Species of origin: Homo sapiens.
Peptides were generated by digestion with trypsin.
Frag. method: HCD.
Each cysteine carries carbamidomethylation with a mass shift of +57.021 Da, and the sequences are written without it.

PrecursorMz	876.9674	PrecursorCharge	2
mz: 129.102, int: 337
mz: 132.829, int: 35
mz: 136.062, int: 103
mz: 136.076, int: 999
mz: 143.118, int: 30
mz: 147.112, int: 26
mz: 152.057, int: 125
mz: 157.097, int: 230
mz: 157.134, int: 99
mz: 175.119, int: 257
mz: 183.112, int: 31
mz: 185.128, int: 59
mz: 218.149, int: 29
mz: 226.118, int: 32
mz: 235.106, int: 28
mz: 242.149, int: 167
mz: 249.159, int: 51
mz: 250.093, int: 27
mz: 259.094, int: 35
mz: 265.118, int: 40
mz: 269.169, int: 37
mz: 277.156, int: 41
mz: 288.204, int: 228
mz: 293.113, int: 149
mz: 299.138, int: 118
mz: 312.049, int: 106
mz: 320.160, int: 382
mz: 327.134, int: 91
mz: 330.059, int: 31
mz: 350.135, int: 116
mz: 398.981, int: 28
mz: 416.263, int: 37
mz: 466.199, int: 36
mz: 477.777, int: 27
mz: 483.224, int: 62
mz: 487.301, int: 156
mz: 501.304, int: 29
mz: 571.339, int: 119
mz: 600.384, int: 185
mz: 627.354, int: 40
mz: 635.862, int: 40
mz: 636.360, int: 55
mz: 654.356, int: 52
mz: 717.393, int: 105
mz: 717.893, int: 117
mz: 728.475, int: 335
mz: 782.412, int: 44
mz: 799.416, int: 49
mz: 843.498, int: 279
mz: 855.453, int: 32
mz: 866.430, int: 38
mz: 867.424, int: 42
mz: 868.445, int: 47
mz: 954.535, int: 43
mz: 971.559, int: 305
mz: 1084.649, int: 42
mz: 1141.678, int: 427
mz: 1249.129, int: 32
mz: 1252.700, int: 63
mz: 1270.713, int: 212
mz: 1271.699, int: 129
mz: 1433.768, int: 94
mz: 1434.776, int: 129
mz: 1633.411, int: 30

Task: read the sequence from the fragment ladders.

The precursor is at m/z 876.9674, its charge is 2+, and its neutral mass is 1751.920 Da.

The y ladder begins at 19.018 (water plus a proton) and is read from the C-terminus:
y1 175.119: +156.101 = R
y2 288.204: +113.085 = L/I
y3 416.263: +128.059 = Q
y4 487.301: +71.038 = A
y5 600.384: +113.083 = L/I
y6 728.475: +128.091 = K
y7 843.498: +115.023 = D
y8 971.559: +128.061 = Q
y9 1084.649: +113.090 = L/I
y10 1141.678: +57.029 = G
y11 1270.713: +129.035 = E
y12 1433.768: +163.055 = Y
Delta mass, final y ion to intact peptide (MH+): 319.16 = a gap that could be R + Y

b ladder as read from the N-terminus, with a proton (1.007) as the base:
b ion 157.097: +156.090 = a gap that could be R, or G + V
b ion 320.160: +163.063 = Y
b ion 483.224: +163.064 = Y

Putting the steps together: [156.090 Da]YYEGLQDKLAQLR. This is not a full sequence. Leu and Ile weigh the same, so both are written L.

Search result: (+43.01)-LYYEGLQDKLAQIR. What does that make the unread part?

- (+43.01)-L: calculated 156.090, observed 156.090
The whole peptide comes to 1751.921 Da, against 1751.920 measured.

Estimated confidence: 99%
Annotated peaks: y1+ at 175.119, y2+ at 288.204, y3+ at 416.263, y4+ at 487.301, y5+ at 600.384, y6+ at 728.475, y7+ at 843.498, y8+ at 971.559, y9+ at 1084.649, y10+ at 1141.678, y10++ at 571.339, y11+ at 1270.713, y11++ at 635.862, y12+ at 1433.768, y12++ at 717.393, b1+ at 157.097, b2+ at 320.160, b3+ at 483.224, y8-NH3+ at 954.535, y8-NH3++ at 477.777, y11-H2O+ at 1252.700, y11-NH3++ at 627.354, a1+ at 129.102, internal-LA-CO at 157.134, internal-LA at 185.128, internal-LQ at 242.149, internal-YE-CO at 265.118, internal-YE at 293.113, internal-YY-CO at 299.138, internal-YY at 327.134, internal-YEG at 350.135, Y immonium at 136.076, y11++ isotope at 636.360, y12++ isotope at 717.893, y12+ isotope at 1434.776